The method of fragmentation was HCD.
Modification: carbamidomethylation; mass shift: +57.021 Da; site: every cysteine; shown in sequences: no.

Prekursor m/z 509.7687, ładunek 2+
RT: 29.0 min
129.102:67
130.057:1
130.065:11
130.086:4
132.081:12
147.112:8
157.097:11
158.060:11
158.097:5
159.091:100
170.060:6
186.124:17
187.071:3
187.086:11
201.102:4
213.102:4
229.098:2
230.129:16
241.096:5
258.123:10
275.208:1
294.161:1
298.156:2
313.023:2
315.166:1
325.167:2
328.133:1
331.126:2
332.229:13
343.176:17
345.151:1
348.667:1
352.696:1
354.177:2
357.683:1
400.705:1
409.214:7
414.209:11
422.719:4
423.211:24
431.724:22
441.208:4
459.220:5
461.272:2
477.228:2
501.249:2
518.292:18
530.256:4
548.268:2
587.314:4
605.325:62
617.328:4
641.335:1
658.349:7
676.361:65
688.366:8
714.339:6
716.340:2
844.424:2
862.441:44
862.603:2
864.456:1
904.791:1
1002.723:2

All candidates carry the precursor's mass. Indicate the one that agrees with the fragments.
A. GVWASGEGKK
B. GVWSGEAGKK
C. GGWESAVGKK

Chosen: A (GVWASGEGKK). Matching the b and y ions to the spectrum gives 13 for A, 8 for B and 3 for C.

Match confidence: 0.99
Marked peaks:
ion	m/z
a_2	129.10
y_1-NH3	130.09
y_1	147.11
b_2	157.10
immonium W	159.09
GK internal	186.12
GE internal	187.07
WA-CO internal	230.13
WA internal	258.12
y_2	275.21
y_6-H2O 2+	294.16
EGK internal	315.17
b_3-H2O	325.17
SGEG internal	331.13
y_3	332.23
b_3	343.18
b_4	414.21
y_8-H2O 2+	422.72
y_8-NH3 2+	423.21
y_8 2+	431.72
y_4	461.27
b_5	501.25
y_5	518.29
y_6-H2O	587.31
y_6	605.33
y_7-H2O	658.35
y_7	676.36
y_8-H2O	844.42
y_8	862.44